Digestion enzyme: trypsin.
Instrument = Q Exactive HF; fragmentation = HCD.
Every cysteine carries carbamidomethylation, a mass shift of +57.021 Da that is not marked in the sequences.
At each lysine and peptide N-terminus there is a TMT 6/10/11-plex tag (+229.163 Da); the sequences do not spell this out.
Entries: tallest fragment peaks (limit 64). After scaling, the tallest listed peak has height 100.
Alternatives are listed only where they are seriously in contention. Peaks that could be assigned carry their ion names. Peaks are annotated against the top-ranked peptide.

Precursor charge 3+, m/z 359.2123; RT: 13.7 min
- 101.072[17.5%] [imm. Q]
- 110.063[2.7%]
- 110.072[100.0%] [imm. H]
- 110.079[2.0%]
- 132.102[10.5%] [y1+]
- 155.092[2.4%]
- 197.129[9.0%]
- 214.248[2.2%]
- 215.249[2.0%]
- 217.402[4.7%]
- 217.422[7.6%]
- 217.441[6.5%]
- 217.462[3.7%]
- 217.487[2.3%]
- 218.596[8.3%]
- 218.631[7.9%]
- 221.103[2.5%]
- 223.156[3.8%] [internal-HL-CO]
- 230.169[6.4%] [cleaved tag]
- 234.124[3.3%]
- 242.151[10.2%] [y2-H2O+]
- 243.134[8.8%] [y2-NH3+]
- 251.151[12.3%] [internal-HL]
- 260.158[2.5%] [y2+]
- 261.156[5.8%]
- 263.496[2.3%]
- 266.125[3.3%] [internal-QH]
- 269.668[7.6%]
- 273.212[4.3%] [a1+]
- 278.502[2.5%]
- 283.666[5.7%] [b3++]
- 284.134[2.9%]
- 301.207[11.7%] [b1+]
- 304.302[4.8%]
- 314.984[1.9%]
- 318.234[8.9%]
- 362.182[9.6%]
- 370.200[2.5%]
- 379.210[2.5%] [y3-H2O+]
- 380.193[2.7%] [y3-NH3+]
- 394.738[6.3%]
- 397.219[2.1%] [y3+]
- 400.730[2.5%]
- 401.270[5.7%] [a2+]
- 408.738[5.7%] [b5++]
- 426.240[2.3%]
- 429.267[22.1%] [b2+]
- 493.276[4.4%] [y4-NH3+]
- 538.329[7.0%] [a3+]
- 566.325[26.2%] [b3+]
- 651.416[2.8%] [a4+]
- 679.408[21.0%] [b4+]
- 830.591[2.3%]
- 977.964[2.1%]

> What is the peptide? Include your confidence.
AQHLHQL
Certainty: almost certain, 99%
Lower-ranked matches: none

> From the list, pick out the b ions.
b1, b2, b3, b4 and b5.